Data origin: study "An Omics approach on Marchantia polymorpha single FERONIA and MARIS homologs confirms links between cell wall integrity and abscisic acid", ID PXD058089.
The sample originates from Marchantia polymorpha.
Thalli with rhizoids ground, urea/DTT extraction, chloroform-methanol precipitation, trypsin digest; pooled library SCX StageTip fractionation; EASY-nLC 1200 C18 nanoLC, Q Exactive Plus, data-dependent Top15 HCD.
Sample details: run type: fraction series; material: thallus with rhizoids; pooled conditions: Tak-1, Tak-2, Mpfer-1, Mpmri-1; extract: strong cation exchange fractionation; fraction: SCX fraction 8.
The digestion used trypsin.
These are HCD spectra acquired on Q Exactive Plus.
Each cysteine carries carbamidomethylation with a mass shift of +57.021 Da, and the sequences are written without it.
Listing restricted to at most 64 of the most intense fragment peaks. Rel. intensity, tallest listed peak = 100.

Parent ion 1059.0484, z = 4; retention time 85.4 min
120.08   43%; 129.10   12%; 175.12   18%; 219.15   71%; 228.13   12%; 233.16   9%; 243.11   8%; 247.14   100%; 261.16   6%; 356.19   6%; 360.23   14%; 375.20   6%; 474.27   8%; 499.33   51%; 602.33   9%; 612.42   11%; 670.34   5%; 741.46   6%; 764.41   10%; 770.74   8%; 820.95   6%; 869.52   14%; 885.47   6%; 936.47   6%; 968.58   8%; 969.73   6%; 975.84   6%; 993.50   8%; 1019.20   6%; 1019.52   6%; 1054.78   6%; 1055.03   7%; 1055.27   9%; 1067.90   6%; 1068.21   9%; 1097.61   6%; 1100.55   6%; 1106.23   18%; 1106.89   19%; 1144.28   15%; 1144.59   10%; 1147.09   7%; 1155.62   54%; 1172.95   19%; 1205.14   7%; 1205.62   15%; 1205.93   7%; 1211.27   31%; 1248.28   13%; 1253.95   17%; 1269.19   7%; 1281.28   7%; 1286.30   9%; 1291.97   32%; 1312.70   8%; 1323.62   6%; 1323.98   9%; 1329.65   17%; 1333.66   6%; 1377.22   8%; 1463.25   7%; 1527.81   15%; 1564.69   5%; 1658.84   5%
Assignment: VFLNQDSIDFETASEKVPTQTLEISQTNEVQEIPVKR
Match confidence: secure, 99%
Modifications: none
Share of listed intensity explained: 80%
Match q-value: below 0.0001
Protein: PITH domain-containing protein (Mp_5g06260, A0AAF6BFI5)
Protein positions: 112-148
Protein's organism: Marchantia polymorpha
Order not fixed by the main ion series: V1-F2, S7-I8, F10-E11, T12-A13, S14-E15, P18-L22, S25-Q26, T27-N28, P34-K36
Labelled peaks:
| m/z | ion |
|---|---|
| 120.08 | immonium F |
| 175.12 | y1+ |
| 219.15 | a2+ |
| 228.13 | internal LN |
| 233.16 | internal FL-CO |
| 243.11 | internal NQ |
| 247.14 | b2+ |
| 261.16 | internal FL |
| 356.19 | internal LNQ |
| 360.23 | b3+ |
| 375.20 | internal FLN |
| 474.27 | b4+ |
| 499.33 | y4+ |
| 602.33 | b5+ |
| 612.42 | y5+ |
| 670.34 | internal PTQTLE |
| 741.46 | y6+ |
| 764.41 | y13++ |
| 770.74 | y20+++ |
| 820.95 | y14++ |
| 869.52 | y7+ |
| 885.47 | y15++ |
| 968.58 | y8+ |
| 975.84 | y26+++ |
| 1054.78 | prec-NH3++++ |
| 1055.03 | prec-NH3++++ 13C |
| 1055.27 | prec-NH3++++ 13C2 |
| 1067.90 | y28+++ |
| 1097.61 | y9+ |
| 1106.23 | y29+++ |
| 1147.09 | y20-NH3++ |
| 1155.62 | y20++ |
| 1172.95 | y31+++ |
| 1205.14 | y21++ |
| 1211.27 | y32+++ |
| 1253.95 | y33+++ |
| 1269.19 | y22++ |
| 1291.97 | y34+++ |
| 1312.70 | y11+ |
| 1329.65 | y35+++ |
| 1377.22 | y24++ |
| 1463.25 | y26++ |
| 1527.81 | y13+ |
| 1658.84 | y29++ |